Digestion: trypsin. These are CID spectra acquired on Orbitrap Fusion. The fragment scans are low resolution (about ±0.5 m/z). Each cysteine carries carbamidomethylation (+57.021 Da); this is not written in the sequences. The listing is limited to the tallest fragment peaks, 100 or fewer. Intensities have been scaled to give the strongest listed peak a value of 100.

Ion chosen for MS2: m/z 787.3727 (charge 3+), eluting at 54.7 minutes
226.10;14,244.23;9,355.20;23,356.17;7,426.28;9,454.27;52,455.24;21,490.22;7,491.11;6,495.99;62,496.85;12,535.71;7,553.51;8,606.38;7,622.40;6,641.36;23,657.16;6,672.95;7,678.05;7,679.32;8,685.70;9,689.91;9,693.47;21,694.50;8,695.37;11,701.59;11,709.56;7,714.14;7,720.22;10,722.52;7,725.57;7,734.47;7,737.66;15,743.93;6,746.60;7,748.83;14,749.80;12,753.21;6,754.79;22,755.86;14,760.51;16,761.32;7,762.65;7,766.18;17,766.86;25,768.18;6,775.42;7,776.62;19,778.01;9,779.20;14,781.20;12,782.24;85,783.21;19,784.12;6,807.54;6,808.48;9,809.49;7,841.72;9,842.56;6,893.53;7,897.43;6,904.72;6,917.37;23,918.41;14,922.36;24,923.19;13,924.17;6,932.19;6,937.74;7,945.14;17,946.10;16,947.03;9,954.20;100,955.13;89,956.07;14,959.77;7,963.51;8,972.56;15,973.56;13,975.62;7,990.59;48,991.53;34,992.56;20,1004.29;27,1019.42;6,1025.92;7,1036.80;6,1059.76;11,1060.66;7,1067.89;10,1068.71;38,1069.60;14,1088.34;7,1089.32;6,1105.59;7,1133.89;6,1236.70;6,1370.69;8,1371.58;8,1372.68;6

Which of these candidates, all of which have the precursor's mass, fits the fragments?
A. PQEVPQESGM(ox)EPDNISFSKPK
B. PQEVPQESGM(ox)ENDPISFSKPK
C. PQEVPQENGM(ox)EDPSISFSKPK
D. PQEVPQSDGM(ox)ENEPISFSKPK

C

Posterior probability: 99%
Fragment ions:
954.20,y17++
495.99,y9++
454.27,b4
990.59,y9
991.53,y9 iso1
922.36,b8
355.20,b3
455.24,b4 iso1
693.47,y6
945.14,y17-H2O++
972.56,y9-H2O
226.10,b2 or y2-H2O
923.19,b8 iso1
720.22,y13++
1067.89,y19++
778.01,b14++
244.23,y2
685.70,b12++
841.72,y15++
426.28,a4
808.48,b7
679.32,b6
1370.69,b12
694.50,y6 iso1
553.51,y10++
1105.59,y10
734.47,b13++
606.38,y5
893.53,y8
356.17,b3 iso1